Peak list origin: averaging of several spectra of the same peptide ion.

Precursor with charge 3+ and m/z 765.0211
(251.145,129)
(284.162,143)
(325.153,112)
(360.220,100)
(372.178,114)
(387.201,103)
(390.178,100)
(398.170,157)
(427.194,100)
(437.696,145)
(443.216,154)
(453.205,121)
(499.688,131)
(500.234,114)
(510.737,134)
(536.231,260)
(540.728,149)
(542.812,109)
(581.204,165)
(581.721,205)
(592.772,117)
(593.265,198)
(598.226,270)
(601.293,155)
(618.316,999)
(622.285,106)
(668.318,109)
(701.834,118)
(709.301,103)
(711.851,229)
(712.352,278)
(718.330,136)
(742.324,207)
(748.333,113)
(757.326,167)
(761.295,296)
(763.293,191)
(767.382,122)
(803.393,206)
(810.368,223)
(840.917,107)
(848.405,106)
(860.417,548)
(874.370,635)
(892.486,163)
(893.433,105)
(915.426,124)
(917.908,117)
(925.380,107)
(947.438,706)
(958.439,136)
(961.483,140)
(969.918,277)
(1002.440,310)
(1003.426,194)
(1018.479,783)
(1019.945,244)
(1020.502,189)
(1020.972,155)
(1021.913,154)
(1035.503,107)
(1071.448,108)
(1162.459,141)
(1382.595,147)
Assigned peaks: 618.316 is y5, 803.393 is y7 +GQ, 860.417 is y8 +G, 947.438 is y9 +S, 1018.479 is y10 +A, 848.405 is y15²⁺, 598.226 is b5, 761.295 is b6 +Y, 874.370 is b7 +I, 437.696 is b7²⁺, 1002.440 is b8 +Q, 1162.459 is b9 +C(cam), 581.721 is b9²⁺, 601.293 is y5-NH3, 701.834 is y13-NH3²⁺, 581.204 is b5-NH3
First choice: HMQSNYIQC(cam)IASGGQPPNYK (0.99)
Modified residues: carbamidomethylation on C9; Bonds covered: 10 of 19; Order not fixed by the main ion series: H1-N5, G14-Q15, P16-K20

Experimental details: Sample species: Zea mays. Fragmented using CID.